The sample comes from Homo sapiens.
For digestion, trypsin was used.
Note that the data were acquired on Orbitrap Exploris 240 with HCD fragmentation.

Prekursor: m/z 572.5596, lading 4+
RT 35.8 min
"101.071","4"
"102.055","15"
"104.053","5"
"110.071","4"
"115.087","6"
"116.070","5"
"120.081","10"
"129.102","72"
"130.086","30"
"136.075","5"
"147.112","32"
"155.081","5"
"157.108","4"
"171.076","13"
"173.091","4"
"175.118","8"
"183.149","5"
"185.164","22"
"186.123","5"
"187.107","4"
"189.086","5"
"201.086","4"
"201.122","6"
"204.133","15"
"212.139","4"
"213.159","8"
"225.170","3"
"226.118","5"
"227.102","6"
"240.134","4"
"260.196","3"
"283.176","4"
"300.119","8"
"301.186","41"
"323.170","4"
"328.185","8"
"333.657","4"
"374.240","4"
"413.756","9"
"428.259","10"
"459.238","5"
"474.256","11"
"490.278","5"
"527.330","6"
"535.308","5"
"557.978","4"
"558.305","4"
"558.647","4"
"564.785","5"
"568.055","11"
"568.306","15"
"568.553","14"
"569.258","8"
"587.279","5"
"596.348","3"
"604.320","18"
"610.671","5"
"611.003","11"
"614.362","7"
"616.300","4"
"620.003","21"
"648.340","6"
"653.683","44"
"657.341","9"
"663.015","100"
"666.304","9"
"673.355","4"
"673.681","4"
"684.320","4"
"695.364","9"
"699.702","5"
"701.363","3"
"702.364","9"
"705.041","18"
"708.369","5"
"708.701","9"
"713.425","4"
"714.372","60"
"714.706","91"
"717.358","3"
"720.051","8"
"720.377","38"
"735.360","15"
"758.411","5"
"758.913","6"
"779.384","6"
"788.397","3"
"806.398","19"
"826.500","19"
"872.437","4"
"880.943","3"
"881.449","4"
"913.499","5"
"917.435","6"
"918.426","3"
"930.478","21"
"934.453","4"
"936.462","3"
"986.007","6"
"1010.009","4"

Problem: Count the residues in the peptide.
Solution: 21 residues in total.

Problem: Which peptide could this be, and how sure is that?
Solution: RISAVSVAERVAFERGEEPGK
Conf.: 99%

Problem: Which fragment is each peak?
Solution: Imm-E = 102.06, Imm-F = 120.08, y1-H2O+ = 129.10, y1-NH3+ = 130.09, y1+ = 147.11, y2-H2O+ = 186.12, y2-NH3+ = 187.11, y2+ = 204.13, y3-H2O+ = 283.18, y3+ = 301.19, b4+ = 428.26, b5+ = 527.33, b10++ = 535.31, b15+++ = 557.98, parent-H2O++++ = 568.06, parent-NH3++++ = 568.31, parent-NH3++++ 13C = 568.55, b6-H2O+ = 596.35, b6+ = 614.36, y6+ = 616.30, b17+++ = 620.00, b18+++ = 663.02, y19+++ = 673.36, b19+++ = 695.36, b7+ = 713.43, b20+++ = 714.37, b20+++ 13C = 714.71, b14++ = 758.41, b14++ 13C = 758.91, y14-NH3++ = 779.38, y16-NH3++ = 872.44, y16++ = 880.94, y16++ 13C = 881.45, b9+ = 913.50, y17++ = 930.48

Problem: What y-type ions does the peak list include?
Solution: y1, y2, y3, y6, y16, y17 and y19.

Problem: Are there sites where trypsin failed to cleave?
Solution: 3 missed: after R1, R10 and R15.